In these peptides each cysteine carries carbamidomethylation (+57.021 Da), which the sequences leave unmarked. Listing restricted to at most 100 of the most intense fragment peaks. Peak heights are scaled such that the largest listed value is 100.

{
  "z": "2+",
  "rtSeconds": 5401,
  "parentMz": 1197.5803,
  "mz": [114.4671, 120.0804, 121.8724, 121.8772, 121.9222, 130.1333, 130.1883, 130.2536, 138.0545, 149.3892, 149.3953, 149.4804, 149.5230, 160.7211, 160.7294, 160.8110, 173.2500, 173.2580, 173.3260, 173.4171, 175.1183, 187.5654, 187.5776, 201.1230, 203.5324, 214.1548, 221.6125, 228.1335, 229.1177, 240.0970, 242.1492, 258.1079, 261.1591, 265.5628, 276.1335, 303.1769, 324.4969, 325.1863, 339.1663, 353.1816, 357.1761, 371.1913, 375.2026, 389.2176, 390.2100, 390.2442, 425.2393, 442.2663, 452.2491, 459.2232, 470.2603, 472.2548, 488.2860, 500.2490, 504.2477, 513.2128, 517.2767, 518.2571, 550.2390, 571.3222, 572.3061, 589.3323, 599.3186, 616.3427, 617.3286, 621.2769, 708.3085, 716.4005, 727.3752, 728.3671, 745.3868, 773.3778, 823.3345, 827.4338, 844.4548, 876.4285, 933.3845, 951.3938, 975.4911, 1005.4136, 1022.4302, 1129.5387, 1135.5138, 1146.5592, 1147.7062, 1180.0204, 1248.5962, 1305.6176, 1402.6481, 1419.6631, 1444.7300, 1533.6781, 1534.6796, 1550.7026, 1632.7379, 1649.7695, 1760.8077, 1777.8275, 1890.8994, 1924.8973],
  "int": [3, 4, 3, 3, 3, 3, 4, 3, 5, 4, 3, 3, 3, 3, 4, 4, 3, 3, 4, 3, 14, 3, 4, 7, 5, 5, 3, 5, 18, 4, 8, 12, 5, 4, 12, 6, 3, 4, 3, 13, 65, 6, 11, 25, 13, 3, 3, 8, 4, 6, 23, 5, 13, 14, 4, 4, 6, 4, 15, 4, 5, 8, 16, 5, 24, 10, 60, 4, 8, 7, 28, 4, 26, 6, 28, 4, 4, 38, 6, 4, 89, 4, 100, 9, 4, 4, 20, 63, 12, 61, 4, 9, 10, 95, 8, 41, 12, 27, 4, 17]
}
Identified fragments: y1 +R 175.1183, y2 +Q 303.1769, y3 +S 390.2100, y4 +C 550.2390, y5 +A 621.2769, y6 +S 708.3085, y7 +D 823.3345, y8 +Q 951.3938, y9 +A 1022.4302, y10 +L 1135.5138, y11 +I 1248.5962, y12 +G 1305.6176, y13 +N 1419.6631, y14 +M 1550.7026, y15 +V 1649.7695, y16 +Q 1777.8275, y17 +F 1924.8973, b2 +VE 229.1177, b3 +Q 357.1761, b4 +L 470.2603, b5 +F 617.3286, b6 +Q 745.3868, b7 +V 844.4548, b8 +M 975.4911, b10 +NG 1146.5592, y8-H2O 933.3845, y13-NH3 1402.6481, y14-NH3 1533.6781, y15-NH3 1632.7379, y16-NH3 1760.8077, b3-H2O 339.1663, b4-H2O 452.2491, b5-H2O 599.3186, b6-H2O 727.3752, b6-NH3 728.3671, b7-NH3 827.4338, b10-NH3 1129.5387, a2 201.1230, a4 442.2663, a5 589.3323, int QL-CO 214.1548, int QV 228.1335, int EQ-H2O 240.0970, int QL 242.1492, int EQ 258.1079, int LF 261.1591, int FQ 276.1335, int EQL-H2O 353.1816, int EQL 371.1913, int FQV 375.2026, int QLF 389.2176, int LFQV 488.2860, int QLFQ 517.2767, int EQLF 518.2571, immonium F 120.0804, y14-NH3 13C 1534.6796
Match: VEQLFQVMNGILAQDSACSQR - secure, 99%
Elemental formula: C100H164N30O34S2 | Monoisotopic mass: 2393.1468 Da | Share of listed intensity explained: 87% | Backbone bonds with an ion: 19 of 20 | From protein: DNA-dependent protein kinase catalytic subunit (PRKDC, P78527) | Location: 3764-3784 | Measured neutral mass: 2393.146 Da

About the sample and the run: The origin of the sample is Homo sapiens. Experimental condition: strain: U2OS; material: cells; genotype: overexpression of TMEM55B-GFP; extract: GFP immunoprecipitation, gel bands. The peptides come from proteins digested with trypsin. Measured on Orbitrap Fusion Lumos (HCD).